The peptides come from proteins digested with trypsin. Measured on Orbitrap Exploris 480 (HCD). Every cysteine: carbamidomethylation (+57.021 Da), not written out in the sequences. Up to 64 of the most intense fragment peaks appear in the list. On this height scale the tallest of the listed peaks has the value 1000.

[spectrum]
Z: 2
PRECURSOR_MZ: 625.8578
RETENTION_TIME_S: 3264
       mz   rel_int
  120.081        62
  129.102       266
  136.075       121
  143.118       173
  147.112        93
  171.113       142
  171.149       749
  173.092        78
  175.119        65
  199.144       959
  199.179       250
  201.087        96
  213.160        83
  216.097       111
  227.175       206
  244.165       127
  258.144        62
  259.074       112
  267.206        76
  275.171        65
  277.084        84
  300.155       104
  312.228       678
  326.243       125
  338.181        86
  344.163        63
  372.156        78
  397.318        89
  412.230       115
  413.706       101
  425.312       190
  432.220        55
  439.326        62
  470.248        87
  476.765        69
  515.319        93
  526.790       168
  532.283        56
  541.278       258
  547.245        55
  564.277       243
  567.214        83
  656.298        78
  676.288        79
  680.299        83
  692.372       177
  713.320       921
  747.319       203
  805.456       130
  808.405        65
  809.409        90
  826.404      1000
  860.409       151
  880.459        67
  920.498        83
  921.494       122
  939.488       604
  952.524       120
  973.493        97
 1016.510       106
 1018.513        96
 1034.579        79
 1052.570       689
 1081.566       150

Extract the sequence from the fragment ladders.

The neutral mass of the precursor (m/z 625.8578, 2+) is 1249.701 Da.

From the C-terminus, the y series, with water plus one proton (19.018) as its origin:
y1 147.112: +128.094 = K
y2 275.171: +128.059 = Q
y3 412.230: +137.059 = H
y5 656.298: +244.068 = a gap (could be D + E, in either order)
y6 713.320: +57.022 = G
y7 826.404: +113.084 = L/I
y8 939.488: +113.084 = L/I
y9 1052.570: +113.082 = L/I
From: last y ion; to: whole peptide (MH+); difference: 198.14 = a mass that would fit V + V

Here is the b series, read from the N-terminus and starting from a proton (1.007):
b2 199.144: +198.137 = a mass that would fit V + V
b3 312.228: +113.084 = L/I
b4 425.312: +113.084 = L/I

Reading, N- to C-terminus: <198.137>LLLG<244.068>HQK (unresolved stretches are given as masses). I and L are not distinguished.

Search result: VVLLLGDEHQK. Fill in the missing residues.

VV accounts for the 198.137 gap (calc. 198.137).
DE accounts for the 244.068 gap (calc. 244.070).
Its calculated mass is 1249.703 Da, and the precursor gives 1249.701.

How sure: 0.99
What each peak is:
- 826.40: y7
- 199.14: b2
- 713.32: y6
- 171.15: a2
- 1052.57: y9
- 312.23: b3
- 939.49: y8
- 129.10: y1-H2O
- 199.18: int. LL-CO
- 227.18: int. LL
- 425.31: b4
- 526.79: y9(2+)
- 326.24: int. VLL
- 412.23: y3
- 413.71: y7(2+)
- 147.11: y1
- 397.32: a4
- 470.25: y8(2+)
- 213.16: int. VL
- 656.30: y5
- 275.17: y2
- 439.33: int. VLLL
- 258.14: y2-NH3
Probable co-eluting peptide: AVEFLKPEYR (2+, m/z 626.34): b2 171.11, y1 175.12, b3 300.16, y2 338.18, y4 564.28, y5 692.37, y6 805.46, y7 952.52, y8 1081.57